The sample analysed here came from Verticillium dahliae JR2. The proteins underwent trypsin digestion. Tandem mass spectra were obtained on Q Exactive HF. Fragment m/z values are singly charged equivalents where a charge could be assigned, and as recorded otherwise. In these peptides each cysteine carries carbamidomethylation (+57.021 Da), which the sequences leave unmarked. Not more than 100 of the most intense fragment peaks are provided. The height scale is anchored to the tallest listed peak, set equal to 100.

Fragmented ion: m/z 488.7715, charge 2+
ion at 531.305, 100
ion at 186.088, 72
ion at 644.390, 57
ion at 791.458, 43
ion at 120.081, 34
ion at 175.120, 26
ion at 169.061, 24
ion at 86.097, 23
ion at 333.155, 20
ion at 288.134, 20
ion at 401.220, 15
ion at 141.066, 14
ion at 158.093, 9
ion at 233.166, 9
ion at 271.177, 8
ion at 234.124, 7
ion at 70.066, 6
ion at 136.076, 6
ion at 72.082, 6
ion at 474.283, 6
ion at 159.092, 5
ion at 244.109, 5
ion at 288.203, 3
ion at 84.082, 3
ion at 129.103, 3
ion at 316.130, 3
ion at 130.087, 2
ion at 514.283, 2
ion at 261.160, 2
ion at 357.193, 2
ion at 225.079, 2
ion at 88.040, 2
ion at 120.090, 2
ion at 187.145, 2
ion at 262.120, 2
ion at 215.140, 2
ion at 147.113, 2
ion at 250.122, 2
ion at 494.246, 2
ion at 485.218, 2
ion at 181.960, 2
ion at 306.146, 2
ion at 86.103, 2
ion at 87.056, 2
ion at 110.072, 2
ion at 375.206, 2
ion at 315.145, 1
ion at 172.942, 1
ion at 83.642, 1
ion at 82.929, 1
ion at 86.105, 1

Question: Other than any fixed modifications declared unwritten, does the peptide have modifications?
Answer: Modifications to report: none.

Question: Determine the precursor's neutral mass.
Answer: That works out to 975.528 Da: (m/z − 1.00728) × 2.

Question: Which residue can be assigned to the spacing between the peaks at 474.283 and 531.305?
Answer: gap=57.022; residue=glycine (G); residue mass=57.021

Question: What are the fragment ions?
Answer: 175.120: y1, 288.203: y2, 474.283: y3, 531.305: y4, 644.390: y5, 791.458: y6, 186.088: b2, 333.155: b3, 271.177: y2-NH3, 514.283: y4-NH3, 169.061: b2-NH3, 315.145: b3-H2O, 316.130: b3-NH3, 158.093: a2, 233.166: internal-FL-CO, 234.124: internal-NF-CO, 244.109: internal-GW, 261.160: internal-FL, 262.120: internal-NF, 357.193: internal-LGW, 375.206: internal-NFL, 86.097: L/I immonium, 87.056: N immonium, 120.081: F immonium, 159.092: W immonium

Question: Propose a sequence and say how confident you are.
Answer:
* ANFLGWLR: 99%

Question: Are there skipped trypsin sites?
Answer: No.

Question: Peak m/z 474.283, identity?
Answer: At m/z 474.283 the ion is y3, which denotes the last 3 residues (WLR), charge 1+.

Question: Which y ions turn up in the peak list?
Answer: y1, y2, y3, y4, y5 and y6.

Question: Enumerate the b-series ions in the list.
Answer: b2 and b3.